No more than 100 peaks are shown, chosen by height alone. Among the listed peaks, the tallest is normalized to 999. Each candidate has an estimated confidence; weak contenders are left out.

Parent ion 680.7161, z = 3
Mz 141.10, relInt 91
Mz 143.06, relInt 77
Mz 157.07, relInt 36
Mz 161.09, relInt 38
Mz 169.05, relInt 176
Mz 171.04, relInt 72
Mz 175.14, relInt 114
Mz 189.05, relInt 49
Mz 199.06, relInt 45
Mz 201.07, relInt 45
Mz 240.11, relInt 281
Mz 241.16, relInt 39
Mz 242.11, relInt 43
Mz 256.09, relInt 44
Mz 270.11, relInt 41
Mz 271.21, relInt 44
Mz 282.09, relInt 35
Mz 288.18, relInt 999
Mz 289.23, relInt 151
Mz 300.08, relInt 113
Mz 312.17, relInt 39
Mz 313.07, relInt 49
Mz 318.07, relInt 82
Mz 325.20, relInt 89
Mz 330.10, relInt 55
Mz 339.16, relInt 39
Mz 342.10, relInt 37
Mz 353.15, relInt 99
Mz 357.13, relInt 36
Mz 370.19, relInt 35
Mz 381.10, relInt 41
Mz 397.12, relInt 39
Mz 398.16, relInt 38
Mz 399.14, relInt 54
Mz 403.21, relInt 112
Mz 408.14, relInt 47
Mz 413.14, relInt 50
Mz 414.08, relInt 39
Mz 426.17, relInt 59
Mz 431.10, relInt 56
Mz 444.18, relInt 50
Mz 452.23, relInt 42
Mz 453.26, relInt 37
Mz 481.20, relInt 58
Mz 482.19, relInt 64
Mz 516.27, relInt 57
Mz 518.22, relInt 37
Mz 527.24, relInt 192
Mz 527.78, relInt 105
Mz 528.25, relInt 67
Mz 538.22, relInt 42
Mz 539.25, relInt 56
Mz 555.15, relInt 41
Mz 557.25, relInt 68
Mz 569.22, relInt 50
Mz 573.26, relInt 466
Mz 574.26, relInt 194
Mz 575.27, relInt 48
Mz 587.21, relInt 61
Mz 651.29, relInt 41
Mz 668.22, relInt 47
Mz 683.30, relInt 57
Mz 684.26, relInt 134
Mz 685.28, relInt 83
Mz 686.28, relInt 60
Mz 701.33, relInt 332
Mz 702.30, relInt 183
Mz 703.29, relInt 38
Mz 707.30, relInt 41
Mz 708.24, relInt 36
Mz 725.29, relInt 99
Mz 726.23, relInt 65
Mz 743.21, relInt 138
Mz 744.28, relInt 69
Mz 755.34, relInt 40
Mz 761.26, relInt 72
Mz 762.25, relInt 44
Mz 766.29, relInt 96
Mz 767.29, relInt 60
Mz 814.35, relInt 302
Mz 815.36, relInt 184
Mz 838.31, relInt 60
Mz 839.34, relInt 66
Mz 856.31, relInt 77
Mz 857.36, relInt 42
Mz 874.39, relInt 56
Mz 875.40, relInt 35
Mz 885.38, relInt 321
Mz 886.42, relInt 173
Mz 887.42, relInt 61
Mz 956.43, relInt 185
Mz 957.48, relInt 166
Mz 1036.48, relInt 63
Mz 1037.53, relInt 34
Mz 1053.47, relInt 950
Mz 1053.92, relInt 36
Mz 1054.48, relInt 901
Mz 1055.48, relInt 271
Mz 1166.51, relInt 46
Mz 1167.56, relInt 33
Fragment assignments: 175.14 y1 | 288.18 y2 | 403.21 y3 | 516.27 y4 | 573.26 y5 | 701.33 y6 | 814.35 y7 | 885.38 y8 | 956.43 y9 | 1053.47 y10 | 527.24 y10^2 | 1166.51 y11 | 189.05 b2 | 318.07 b3 | 431.10 b4 | 518.22 b5 | 761.26 b8 | 874.39 b9 | 683.30 y6-H2O | 684.26 y6-NH3 | 171.04 b2-H2O | 300.08 b3-H2O | 413.14 b4-H2O | 587.21 b6-H2O | 743.21 b8-H2O | 725.29 b15-H2O^2 | 161.09 a2 | 574.26 y5 iso1 | 702.30 y6 iso1 | 744.28 b8-H2O iso1 | 762.25 b8 iso1 | 815.36 y7 iso1 | 875.40 b9 iso1 | 886.42 y8 iso1 | 1167.56 y11 iso1
Peptide candidates: {"TSELSSVGLLPAALQGIDIR": "99%"}
Elemental formula: C89H154N24O30
Theoretical neutral mass: 2039.1263 Da
Share of listed intensity explained: 55%
Cleavages seen: 16 of 19
Taxon: Trichodesmium erythraeum

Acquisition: Source organism: Trichodesmium erythraeum IMS101. Sample conditions: strain: IMS101. Digest: trypsin. The spectra were recorded on Orbitrap Fusion. MS2 resolution: low (0.5 m/z tolerance).